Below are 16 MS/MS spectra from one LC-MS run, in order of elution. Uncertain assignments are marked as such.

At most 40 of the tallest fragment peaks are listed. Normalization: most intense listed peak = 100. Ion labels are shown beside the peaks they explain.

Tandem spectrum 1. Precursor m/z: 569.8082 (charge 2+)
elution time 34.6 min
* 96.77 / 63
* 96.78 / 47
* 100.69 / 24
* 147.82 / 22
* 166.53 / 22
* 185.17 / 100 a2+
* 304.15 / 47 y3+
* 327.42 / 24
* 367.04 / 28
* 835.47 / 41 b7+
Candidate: VLVKHEEPTS
Certainty: about even, 60%

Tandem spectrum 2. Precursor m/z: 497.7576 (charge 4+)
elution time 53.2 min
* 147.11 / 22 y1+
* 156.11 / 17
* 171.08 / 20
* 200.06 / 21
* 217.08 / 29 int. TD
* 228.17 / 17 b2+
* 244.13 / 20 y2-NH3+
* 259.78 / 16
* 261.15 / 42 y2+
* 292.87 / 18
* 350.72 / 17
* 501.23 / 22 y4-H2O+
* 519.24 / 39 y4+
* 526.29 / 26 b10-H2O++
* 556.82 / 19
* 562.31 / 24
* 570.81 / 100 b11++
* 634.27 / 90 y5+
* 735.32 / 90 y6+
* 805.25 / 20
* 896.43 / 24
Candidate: VKLTQAFHGSAITDEENK
Certainty: highly likely, 90%
Order not shown by the fragments: V1-K2, L3-A11

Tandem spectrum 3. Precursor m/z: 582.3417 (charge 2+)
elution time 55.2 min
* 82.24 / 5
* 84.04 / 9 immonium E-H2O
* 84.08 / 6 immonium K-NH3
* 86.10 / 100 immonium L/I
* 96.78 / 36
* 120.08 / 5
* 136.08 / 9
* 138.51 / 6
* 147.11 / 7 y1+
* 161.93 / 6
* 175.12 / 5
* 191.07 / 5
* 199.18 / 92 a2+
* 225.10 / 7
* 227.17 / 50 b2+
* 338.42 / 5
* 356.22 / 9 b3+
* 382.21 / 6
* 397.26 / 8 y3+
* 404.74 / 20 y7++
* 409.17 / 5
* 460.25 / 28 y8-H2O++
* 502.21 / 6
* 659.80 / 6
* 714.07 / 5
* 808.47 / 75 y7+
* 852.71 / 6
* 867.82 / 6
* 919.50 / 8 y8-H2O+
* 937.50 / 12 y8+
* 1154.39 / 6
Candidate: LLEPSQVHLK
Certainty: highly likely, 90%
Order not shown by the fragments: P4-V7, H8-L9

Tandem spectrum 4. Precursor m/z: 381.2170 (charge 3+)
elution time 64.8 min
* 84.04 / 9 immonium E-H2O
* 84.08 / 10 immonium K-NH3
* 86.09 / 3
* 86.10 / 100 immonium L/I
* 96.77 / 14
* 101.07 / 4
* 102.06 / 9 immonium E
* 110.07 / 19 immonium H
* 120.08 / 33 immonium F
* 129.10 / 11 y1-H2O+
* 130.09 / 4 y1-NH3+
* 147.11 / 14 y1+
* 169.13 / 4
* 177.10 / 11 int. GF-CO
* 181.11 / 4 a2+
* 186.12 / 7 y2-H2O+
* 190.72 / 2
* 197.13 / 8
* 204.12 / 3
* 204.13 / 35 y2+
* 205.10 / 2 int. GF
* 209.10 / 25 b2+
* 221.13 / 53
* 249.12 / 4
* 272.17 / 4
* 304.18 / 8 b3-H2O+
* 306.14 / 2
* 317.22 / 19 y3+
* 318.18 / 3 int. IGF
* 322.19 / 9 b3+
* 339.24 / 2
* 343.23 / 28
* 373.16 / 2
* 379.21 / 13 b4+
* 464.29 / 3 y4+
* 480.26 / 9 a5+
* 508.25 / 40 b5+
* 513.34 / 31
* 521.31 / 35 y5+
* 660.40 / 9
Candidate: HALGEIGFIGK
Certainty: almost certain, 99%
Order not shown by the fragments: H1-A2

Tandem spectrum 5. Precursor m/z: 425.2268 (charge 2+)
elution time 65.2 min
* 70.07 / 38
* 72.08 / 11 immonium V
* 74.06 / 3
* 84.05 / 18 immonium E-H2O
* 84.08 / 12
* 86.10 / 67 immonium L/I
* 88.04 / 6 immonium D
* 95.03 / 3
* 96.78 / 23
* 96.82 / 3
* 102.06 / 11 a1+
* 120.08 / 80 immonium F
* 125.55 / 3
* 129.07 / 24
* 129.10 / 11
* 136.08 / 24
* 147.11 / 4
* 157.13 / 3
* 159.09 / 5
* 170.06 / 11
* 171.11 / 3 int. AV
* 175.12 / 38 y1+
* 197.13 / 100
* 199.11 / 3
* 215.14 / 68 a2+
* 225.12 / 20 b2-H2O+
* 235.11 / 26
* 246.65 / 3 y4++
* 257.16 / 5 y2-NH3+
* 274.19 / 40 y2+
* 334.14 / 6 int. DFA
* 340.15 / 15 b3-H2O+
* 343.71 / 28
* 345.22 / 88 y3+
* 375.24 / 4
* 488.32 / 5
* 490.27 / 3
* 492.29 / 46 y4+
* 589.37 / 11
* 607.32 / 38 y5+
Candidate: EIDFAVR
Certainty: almost certain, 98%
Order not shown by the fragments: E1-I2

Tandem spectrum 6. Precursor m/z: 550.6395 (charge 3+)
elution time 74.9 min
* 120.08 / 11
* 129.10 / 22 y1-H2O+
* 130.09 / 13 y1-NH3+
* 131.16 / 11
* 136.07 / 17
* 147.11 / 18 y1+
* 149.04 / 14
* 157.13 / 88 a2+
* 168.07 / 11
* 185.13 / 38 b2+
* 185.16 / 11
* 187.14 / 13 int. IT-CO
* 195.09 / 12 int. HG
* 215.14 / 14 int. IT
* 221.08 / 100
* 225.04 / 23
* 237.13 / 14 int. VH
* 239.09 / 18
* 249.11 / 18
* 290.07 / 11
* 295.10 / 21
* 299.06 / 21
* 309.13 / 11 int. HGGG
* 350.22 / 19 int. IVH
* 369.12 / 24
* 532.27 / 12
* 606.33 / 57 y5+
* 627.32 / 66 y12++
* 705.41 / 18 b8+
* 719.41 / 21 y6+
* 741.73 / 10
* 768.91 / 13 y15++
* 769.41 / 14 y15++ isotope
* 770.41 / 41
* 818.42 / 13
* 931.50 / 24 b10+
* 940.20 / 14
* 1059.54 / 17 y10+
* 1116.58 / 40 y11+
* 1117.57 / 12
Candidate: LAIVHGGGPEITNMLK
Certainty: almost certain, 99%
Order not shown by the fragments: I3-V4, P9-E10, T12-L15

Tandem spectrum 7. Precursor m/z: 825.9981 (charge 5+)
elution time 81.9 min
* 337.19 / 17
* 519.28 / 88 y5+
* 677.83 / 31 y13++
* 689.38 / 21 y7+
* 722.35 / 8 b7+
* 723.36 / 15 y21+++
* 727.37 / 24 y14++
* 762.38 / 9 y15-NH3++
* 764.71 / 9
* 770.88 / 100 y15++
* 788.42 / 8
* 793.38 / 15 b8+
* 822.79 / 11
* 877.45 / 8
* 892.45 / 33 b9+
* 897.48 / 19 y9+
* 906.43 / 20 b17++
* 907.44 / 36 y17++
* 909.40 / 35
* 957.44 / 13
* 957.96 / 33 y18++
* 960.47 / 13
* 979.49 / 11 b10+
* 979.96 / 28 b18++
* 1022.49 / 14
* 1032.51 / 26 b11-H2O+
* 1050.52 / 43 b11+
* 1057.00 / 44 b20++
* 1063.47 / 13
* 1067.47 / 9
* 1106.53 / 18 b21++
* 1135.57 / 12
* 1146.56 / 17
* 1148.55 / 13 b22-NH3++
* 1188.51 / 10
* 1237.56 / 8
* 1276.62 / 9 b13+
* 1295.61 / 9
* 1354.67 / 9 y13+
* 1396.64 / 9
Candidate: AVLDEHGAVSAPEKEYDFPGVTC[+57.0215]ISVNDEVAHGIPSTSK
Certainty: highly likely, 90%
Order not shown by the fragments: A1-G7, P12-E13, K14-D17, P19-G20, C23-I24, N27-V30, A31-H32, G33-I34, P35-K39

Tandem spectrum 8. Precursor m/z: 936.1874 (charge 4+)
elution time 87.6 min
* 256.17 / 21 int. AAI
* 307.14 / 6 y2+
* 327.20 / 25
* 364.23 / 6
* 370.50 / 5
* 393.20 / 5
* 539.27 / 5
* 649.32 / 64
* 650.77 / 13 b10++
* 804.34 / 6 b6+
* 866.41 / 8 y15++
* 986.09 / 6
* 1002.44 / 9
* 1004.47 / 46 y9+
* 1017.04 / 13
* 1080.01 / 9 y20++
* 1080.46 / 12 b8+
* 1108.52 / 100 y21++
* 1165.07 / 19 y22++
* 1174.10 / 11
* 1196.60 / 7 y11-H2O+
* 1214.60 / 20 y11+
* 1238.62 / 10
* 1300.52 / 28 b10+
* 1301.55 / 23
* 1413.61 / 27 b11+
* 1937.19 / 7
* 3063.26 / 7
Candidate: FNHEFEFEYGLIGGAAIDEHHNPLPEETVAAC[+57.0215]K
Certainty: highly likely, 90%
Order not shown by the fragments: F1-E6, F7-E8, Y9-G10, G14-D18, E19-N22, P23-L24, P25-A31, C32-K33

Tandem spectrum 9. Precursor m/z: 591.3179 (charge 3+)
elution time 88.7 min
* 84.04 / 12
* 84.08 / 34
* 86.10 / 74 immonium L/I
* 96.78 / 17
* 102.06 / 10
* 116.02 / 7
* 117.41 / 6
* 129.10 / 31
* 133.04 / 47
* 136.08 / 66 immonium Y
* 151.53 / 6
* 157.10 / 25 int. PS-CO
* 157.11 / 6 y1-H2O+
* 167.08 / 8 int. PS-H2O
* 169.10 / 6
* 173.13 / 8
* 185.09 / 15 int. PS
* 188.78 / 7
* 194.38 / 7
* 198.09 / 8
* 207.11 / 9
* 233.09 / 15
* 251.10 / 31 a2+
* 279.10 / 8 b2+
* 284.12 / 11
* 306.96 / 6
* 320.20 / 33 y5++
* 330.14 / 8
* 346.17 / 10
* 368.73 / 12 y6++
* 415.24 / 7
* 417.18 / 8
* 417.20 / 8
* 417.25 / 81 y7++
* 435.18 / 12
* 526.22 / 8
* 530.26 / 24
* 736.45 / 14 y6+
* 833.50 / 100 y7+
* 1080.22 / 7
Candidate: YDPSYSLIPPHLTLR
Certainty: highly likely, 90%
Order not shown by the fragments: Y1-D2, P3-I8, H11-R15

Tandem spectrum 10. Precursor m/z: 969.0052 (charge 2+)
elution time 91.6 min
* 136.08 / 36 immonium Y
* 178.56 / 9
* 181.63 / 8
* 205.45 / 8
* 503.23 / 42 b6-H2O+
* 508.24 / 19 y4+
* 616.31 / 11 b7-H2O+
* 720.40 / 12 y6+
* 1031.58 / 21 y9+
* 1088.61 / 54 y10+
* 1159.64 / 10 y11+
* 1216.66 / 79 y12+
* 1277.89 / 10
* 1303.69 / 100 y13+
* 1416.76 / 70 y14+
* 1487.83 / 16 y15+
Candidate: GAYGTALSGAGPTILVMTEK
Certainty: highly likely, 90%
Order not shown by the fragments: G1-T5, P12-I14, L15-V16, M17-K20

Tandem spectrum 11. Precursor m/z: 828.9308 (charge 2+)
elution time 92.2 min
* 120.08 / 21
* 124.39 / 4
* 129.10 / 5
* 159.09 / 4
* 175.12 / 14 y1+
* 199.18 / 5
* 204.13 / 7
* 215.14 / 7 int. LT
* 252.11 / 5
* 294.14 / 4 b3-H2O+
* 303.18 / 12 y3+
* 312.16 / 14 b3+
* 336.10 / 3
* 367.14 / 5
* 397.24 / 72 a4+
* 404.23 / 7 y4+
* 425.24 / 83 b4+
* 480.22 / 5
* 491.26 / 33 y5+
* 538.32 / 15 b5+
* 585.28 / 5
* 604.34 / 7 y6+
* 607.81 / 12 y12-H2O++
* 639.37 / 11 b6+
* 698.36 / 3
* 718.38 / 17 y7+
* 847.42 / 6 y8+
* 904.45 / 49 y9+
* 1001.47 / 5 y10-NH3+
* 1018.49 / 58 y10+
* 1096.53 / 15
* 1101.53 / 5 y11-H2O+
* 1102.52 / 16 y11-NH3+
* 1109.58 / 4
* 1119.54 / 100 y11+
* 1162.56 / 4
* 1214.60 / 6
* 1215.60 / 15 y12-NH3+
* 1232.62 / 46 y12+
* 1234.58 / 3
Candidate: [-17.0265]-QSLILTNGENLSTGAR
Certainty: almost certain, 99%
Order not shown by the fragments: Q1-L3, G14-A15

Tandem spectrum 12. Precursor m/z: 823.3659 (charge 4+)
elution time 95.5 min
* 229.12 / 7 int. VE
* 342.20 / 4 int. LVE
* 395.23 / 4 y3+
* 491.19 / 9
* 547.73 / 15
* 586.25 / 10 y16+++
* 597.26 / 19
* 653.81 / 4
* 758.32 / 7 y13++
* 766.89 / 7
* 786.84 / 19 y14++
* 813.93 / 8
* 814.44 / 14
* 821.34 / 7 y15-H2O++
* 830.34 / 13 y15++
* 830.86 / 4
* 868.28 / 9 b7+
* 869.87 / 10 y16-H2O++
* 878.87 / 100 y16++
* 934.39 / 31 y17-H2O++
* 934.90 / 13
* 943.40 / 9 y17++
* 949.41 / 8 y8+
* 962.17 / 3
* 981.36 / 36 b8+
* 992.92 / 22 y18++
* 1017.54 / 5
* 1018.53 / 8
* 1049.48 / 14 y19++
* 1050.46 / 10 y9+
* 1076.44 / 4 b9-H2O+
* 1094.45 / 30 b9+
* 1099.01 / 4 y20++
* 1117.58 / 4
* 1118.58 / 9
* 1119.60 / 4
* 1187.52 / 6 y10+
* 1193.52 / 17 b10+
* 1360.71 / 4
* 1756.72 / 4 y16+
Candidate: YDC[+57.0215]DQDALLVLVEPSGPAC[+57.0215]HTGSYSC[+57.0215]FTK
Certainty: about even, 50%
Other possibilities: YDC[+57.0215]DQDALIVLVEPSGPAC[+57.0215]HTGSYSC[+57.0215]FTK - about even, 50%
The I/L forms fit the peaks equally well.

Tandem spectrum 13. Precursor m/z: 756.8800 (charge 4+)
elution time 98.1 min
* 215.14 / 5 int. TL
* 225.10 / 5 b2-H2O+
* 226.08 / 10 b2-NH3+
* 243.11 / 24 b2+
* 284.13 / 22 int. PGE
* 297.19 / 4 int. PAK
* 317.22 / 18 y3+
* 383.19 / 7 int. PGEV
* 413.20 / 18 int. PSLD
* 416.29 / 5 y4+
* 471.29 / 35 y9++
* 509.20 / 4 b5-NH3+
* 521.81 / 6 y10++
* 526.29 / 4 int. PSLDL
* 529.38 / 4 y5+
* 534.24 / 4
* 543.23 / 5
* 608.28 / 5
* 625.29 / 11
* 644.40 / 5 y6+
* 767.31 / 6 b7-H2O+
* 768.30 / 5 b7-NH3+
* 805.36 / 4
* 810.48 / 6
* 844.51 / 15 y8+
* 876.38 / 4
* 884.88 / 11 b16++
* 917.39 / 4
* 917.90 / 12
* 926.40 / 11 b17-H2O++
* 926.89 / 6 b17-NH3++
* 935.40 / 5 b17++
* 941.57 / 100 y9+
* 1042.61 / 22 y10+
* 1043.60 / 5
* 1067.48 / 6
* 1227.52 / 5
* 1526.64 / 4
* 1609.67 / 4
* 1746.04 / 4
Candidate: QNPGEVC[+57.0215]PAKWEEGGETLTPSLDLVGKI
Certainty: highly likely, 90%
Order not shown by the fragments: Q1-N2, P3-E16, S21-L22, G26-I28

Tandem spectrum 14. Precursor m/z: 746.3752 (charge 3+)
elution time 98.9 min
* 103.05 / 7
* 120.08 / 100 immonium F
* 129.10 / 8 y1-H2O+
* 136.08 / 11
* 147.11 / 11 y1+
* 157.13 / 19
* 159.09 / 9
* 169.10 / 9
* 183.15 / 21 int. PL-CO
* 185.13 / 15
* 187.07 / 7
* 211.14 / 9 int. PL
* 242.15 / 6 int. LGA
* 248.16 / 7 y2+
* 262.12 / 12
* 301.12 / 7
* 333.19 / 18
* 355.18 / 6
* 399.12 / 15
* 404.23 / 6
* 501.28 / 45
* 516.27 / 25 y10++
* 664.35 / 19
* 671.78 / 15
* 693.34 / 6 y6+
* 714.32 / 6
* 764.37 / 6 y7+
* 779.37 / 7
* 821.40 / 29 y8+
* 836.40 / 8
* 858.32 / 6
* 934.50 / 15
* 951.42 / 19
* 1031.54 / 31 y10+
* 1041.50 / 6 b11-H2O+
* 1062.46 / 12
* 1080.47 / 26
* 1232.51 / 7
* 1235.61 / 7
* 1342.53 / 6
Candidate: GTGVDVC[+57.0215]TVIGFPLGANTTETK
Certainty: highly likely, 90%
Order not shown by the fragments: G1-F12, P13-L14, N17-E20

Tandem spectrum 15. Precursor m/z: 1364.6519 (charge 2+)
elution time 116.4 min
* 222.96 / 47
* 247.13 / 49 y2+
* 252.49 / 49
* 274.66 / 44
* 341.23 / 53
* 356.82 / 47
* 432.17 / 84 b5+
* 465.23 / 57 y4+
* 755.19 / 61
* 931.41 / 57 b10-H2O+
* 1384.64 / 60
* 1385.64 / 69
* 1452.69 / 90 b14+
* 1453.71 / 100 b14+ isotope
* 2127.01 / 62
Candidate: DTSAGIDTTSIFSRPSYVTTYFAVE
Certainty: about even, 60%

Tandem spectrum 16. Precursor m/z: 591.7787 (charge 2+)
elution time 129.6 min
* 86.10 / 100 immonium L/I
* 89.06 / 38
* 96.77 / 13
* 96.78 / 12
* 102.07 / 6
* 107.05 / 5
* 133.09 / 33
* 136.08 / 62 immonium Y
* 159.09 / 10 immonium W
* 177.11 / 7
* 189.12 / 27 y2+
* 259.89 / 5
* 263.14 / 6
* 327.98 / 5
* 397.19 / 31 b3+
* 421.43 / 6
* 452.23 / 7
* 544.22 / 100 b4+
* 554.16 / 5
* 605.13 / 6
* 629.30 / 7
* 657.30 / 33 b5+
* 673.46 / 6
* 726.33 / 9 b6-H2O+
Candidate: [-17.0265]-QVWM[+15.9949]LSSYLG
Certainty: highly likely, 90%
Order not shown by the fragments: Q1-W3, S6-Y8, L9-G10

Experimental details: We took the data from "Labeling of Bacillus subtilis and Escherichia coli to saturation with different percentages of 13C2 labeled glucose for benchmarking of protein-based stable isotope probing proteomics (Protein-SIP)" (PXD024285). Species listed for the study: Escherichia coli and Bacillus subtilis subsp. subtilis 6051-HGW. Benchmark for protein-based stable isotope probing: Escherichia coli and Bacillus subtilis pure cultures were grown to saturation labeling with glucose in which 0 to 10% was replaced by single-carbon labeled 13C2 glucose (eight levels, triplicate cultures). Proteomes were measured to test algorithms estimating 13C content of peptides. Conditions of this sample: strain: ATCC 6051; material: cells; medium: Bacillus minimal medium with glucose; treatment: glucose-2-13C labeling; dose: 0% 13C2 glucose (natural abundance). Peptides were produced with trypsin as the protease. Spectra were recorded on Q Exactive Plus using HCD fragmentation.